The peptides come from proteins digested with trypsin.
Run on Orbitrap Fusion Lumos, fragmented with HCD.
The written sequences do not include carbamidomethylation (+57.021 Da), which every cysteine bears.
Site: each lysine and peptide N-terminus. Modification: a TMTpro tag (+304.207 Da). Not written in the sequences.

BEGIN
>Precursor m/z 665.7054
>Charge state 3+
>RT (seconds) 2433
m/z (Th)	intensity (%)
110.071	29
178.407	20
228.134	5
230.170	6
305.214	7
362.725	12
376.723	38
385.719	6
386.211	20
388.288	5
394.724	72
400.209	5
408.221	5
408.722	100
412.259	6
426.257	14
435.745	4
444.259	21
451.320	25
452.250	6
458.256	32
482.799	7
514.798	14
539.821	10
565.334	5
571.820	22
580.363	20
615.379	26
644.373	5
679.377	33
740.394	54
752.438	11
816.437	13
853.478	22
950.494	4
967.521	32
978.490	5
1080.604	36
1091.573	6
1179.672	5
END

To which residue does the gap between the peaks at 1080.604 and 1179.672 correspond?
Observed difference: 99.068. Matching residue: valine (V). Residue mass: 99.068.

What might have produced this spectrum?
M[Oxidation]LNHVLNICEK
P(correct): 0.99

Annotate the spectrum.
b(4)^2 at 408.722; y(3) at 740.394; y(6) at 1080.604; b(3) at 679.377; y(5) at 967.521; b(5)^2 at 458.256; Imm-H at 110.071; b(3)-64 at 615.379; y(1) at 451.320; y(4) at 853.478; b(7)^2 at 571.820; y(2) at 580.363; b(6)^2 at 514.798; b(4) at 816.437; b(4)-64 at 752.438; tag ion at 305.214; b(1) at 452.250; internal-LN at 228.134; b(2) at 565.334; b(4)-17^2 at 400.209; precursor-64^3 at 644.373; y(7) at 1179.672; y(5)-17 at 950.494

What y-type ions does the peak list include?
y1, y2, y3, y4, y5, y6 and y7.

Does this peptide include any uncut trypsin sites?
None.

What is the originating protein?
N-alpha-acetyltransferase 50 (NAA50, Q9GZZ1), residues 92 to 102.